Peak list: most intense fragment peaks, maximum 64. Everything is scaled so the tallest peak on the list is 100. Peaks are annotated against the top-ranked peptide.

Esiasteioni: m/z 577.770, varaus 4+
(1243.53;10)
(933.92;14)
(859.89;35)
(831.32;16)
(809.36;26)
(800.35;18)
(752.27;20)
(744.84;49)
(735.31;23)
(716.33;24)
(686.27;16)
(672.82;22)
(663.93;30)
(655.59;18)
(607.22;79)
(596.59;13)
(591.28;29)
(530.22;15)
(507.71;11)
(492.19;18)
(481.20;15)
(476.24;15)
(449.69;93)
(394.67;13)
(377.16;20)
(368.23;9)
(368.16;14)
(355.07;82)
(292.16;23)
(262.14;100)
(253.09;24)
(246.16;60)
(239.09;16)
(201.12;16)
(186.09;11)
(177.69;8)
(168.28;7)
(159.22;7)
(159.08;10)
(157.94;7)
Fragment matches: 159.08 = b2 | 246.16 = y2 | 476.24 = y8(2+) | 591.28 = y10(2+) | 672.82 = y11(2+) | 716.33 = y12(2+) | 744.84 = y13(2+) | 800.35 = y14-H2O(2+) | 809.36 = y14(2+) | 859.89 = y15(2+)
Proposed peptide: SAANVFTEGSYTEPHREADAR
Confidence in the match: probable
Modifications: none | Monoisotopic mass: 2307.0516 Da | Share of listed intensity explained: 28% | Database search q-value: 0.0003 | Protein's organism: Mycolicibacterium smegmatis | Residues the ladder does not order: S1-A2, A3-F6, T12-E13, P14-D19, A20-R21

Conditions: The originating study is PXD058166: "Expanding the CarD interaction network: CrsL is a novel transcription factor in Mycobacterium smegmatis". organism=Mycolicibacterium smegmatis. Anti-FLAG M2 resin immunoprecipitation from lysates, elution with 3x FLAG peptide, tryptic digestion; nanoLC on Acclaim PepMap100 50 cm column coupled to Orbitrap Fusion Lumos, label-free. Recorded for this sample: material: cells; genotype: ApeB-FLAG; treatment: anhydrotetracycline induction; dose: 10 ng/mL anhydrotetracycline; time: exponential phase (6 h); medium: Middlebrook 7H9 with 0.2% glycerol and 0.05% Tween 80; extract: anti-FLAG immunoprecipitation eluate. Digestion was done with trypsin. Instrument: Orbitrap Fusion Lumos (fragmentation by HCD).